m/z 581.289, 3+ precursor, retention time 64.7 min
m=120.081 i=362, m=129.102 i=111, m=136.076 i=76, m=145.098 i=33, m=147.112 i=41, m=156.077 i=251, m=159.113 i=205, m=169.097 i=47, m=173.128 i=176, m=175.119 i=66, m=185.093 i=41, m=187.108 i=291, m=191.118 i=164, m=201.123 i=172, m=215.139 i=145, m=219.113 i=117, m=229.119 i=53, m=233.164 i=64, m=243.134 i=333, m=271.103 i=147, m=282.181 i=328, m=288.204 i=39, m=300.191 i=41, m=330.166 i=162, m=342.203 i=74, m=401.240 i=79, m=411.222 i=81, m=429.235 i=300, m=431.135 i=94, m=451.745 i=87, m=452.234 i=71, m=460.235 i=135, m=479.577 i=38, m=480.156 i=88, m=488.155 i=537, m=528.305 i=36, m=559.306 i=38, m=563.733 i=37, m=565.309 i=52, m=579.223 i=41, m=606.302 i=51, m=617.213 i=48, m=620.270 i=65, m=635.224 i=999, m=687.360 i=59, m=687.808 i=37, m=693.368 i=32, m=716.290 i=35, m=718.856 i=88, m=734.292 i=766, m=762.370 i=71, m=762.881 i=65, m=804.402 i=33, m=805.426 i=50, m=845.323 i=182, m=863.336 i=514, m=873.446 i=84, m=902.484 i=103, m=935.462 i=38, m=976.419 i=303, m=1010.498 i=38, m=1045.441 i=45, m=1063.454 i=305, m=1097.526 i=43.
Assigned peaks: Imm-F = 120.081, y1 = 175.119, a2 = 191.118, b2 = 219.113, y4 = 460.235, y12(3+) = 479.577, y5 = 559.306, y6 = 687.360, y12(2+) = 718.856, y13(2+) = 762.370, y7 = 873.446, y8 = 1010.498, y9 = 1097.526
Sequence: FASPELSHWQVPMGR (90%)
Formula: C79H116N22O21S
Calculated mass: 1740.8406 Da
Share of listed intensity explained: 14%
Neutral mass: 1740.845 Da
Likely also present: VSLEVFGC(+57.02)DH (2+, m/z 581.76): y1 = 156.077, b2 = 187.108, y2 = 271.103, b3 = 300.191, b4 = 429.235, y3 = 431.135, y4 = 488.155, b5 = 528.305, y5 = 635.224, y6 = 734.292, y7 = 863.336, y8 = 976.419, y9 = 1063.454

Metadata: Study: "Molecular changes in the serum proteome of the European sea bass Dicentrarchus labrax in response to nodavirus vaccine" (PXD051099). In terms of species, the sample is from Dicentrarchus labrax. Digestion enzyme: trypsin. The experiment used Orbitrap Exploris 480 as its mass spectrometer.